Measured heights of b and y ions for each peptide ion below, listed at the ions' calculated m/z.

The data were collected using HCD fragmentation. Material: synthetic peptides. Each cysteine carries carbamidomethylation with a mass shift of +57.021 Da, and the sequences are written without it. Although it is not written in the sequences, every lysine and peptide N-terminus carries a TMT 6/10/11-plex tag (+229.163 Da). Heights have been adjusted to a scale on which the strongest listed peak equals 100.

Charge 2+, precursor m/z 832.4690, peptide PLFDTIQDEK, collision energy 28
376.276 43% "y1"
440.307 29% "b2"
505.318 100% "y2"
587.375 29% "b3"
620.345 14% "y3"
702.402 71% "b4"
748.404 14% "y4"
803.450 14% "b5"
962.536 43% "y6"
1159.620 29% "b8"

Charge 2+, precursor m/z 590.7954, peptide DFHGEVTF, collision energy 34
166.086 5% "y1"
267.134 9% "y2"
343.677 34% "b4^2"
345.197 7% "b1"
408.198 100% "b5^2"
457.732 16% "b6^2"
492.266 8% "b2"
508.256 2% "b7^2"
629.324 6% "b3"
686.346 3% "b4"
815.389 7% "b5"
914.457 1% "b6"

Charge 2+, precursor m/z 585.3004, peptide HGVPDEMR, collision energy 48
175.119 79% "y1"
306.159 100% "y2"
367.229 17% "b1"
368.203 4% "b5^2"
424.251 45% "b2"
435.202 37% "y3"
523.319 29% "b3"
647.282 13% "y5"
735.399 11% "b5"
746.350 4% "y6"
803.372 12% "y7"

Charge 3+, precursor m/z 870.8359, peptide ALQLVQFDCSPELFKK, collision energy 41
301.207 52% "b1"
367.270 3% "y2^2"
376.276 27% "y1"
414.291 44% "b2"
440.805 5% "y3^2"
497.347 11% "y4^2"
542.350 100% "b3"
610.394 22% "y6^2"
653.910 5% "y7^2"
655.434 75% "b4"
733.534 14% "y2"
733.926 8% "y8^2"
754.502 37% "b5"
791.439 2% "y9^2"
864.973 2% "y10^2"
880.602 12% "y3"
882.561 17% "b6"
929.003 1% "y11^2"
978.537 1% "y12^2"
993.686 7% "y4"
1029.629 3% "b7"
1122.729 3% "y5"
1144.656 6% "b8"
1219.781 14% "y6"
1304.687 1% "b9"
1306.813 3% "y7"
1391.719 1% "b10"
1466.844 2% "y8"
1581.871 2% "y9"
1728.939 1% "y10"

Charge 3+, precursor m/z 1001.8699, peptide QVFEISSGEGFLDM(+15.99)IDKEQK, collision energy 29
358.229 43% "b1"
376.276 29% "y1"
457.297 43% "b2"
495.821 100% "y4^2"
504.334 21% "y2"
553.335 14% "y5^2"
604.366 21% "b3"
633.377 14% "y3"
683.394 43% "y7^2"
733.408 50% "b4"
846.492 36% "b5"
899.495 14% "y11^2"
933.524 21% "b6"
990.635 14% "y4"
1020.556 14% "b7"
1077.578 7% "b8"
1079.559 14% "y15^2"
1105.662 14% "y5"
1136.101 7% "y16^2"
1206.620 21% "b9"
1263.642 14% "b10"
1274.156 21% "y18^2"
1314.667 7% "b19^2"
1323.690 14% "y19^2"
1410.710 7% "b11"
1638.821 29% "b13"

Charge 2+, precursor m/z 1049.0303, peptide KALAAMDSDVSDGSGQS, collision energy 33
234.108 7% "y2"
291.130 3% "y3"
378.162 2% "y4"
435.183 4% "y5"
550.210 4% "y6"
587.428 14% "b1"
623.865 6% "b8^2"
637.242 7% "y7"
658.465 9% "b2"
681.379 100% "b9^2"
730.913 32% "b10^2"
736.311 2% "y8"
771.549 13% "b3"
774.429 15% "b11^2"
831.942 49% "b12^2"
842.586 14% "b4"
860.453 17% "b13^2"
903.969 15% "b14^2"
913.624 13% "b5"
932.480 9% "b15^2"
996.509 13% "b16^2"
1044.664 7% "b6"
1159.691 14% "b7"
1246.723 3% "b8"
1361.750 19% "b9"
1460.818 8% "b10"
1547.850 3% "b11"
1662.877 2% "b12"